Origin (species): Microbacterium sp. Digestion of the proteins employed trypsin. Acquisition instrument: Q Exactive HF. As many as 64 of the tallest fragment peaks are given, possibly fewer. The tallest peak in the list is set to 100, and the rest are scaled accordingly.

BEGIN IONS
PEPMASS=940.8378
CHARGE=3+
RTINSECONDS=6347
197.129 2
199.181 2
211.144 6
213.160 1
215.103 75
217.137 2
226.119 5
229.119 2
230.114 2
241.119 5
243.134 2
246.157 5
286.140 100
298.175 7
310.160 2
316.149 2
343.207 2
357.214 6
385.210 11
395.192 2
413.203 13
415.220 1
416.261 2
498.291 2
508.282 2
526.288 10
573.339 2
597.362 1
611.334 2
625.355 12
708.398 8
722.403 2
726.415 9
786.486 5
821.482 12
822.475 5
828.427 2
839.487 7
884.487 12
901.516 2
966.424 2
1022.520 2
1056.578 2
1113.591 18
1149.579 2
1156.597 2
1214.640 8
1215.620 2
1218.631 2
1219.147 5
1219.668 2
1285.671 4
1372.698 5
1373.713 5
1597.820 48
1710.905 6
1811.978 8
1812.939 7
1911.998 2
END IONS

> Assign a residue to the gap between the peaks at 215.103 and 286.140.
Spacing 71.037 -> alanine (A), residue mass 71.037.

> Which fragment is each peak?
246.157 y2; 416.261 y4; 786.486 y7; 901.516 y8; 1113.591 y10; 1214.640 y11; 1285.671 y12; 1372.698 y13; 1597.820 y15; 1710.905 y16; 215.103 b2; 286.140 b3; 385.210 b4; 884.487 y8-NH3; 357.214 a4; 197.129 int(VP); 211.144 int(PL); 213.160 int(LV); 226.119 int(PQ); 229.119 int(DL); 243.134 int(IE); 298.175 int(PLS); 316.149 int(LSD); 413.203 int(PLSD); 415.220 int(SDLV); 526.288 int(PLSDL); 625.355 int(PLSDLV); 1373.713 y13 iso1

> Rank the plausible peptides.
1. DVAVPLSDLVTLPQSATPDDIEKAVAR (near certain, 99%)